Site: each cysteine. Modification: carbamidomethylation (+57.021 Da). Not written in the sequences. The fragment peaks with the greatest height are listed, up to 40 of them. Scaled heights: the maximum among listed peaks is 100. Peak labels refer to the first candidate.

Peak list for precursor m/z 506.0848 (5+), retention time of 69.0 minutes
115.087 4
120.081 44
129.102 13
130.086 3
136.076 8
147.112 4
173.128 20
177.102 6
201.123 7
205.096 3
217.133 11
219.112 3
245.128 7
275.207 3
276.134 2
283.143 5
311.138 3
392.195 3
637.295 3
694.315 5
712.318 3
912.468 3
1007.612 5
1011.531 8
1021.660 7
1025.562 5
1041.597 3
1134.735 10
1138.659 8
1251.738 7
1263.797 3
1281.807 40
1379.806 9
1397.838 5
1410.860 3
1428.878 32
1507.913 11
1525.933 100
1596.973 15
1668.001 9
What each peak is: 147.112 -> y1, 275.207 -> y2, 1021.660 -> y8, 1134.735 -> y9, 1281.807 -> y10, 1428.878 -> y11, 1525.933 -> y12, 1596.973 -> y13, 1668.001 -> y14, 201.123 -> b2, 129.102 -> y1-H2O, 130.086 -> y1-NH3, 637.295 -> b6-H2O, 694.315 -> b7-H2O, 173.128 -> a2, 177.102 -> int FG-CO, 205.096 -> int FG, 217.133 -> int PF-CO, 219.112 -> int FA, 245.128 -> int PF, 276.134 -> int GFA, 283.143 -> int YF-CO, 311.138 -> int YF, 392.195 -> int PFF, 120.081 -> immonium F, 136.076 -> immonium Y
Assignment: TVYFGSGFAAPFFIVRHQLLKK
Confidence in the match: confident
Calculated monoisotopic mass: 2525.3947 Da; Error: -2.8 ppm; Share of listed intensity explained: 83%; Bond coverage: 10 of 21; Source protein: Cytochrome c oxidase subunit 7C, mitochondrial (Cox7c, P17665); Location: 42-63; Species: Mus musculus; Order not shown by the fragments: T1-V2, Y3-F8, V15-L20

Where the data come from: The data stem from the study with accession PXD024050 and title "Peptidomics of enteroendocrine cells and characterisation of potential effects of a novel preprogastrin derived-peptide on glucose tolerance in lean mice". Species: Mus musculus. Peptidomics of mouse enteroendocrine cells (FACS-purified NeuroD1/YFP-positive cells), gastrointestinal tissue and primary intestinal culture supernatants to identify novel gut-derived peptides. Designs include regional comparison along the gut, basal versus forskolin/IBMX/glucose-stimulated secretion, and lean versus high fat diet-fed mice. Selected candidate peptides were then tested in vivo for effects on glucose tolerance. Proteolytic digestion was not part of the sample preparation. MS used: Q Exactive.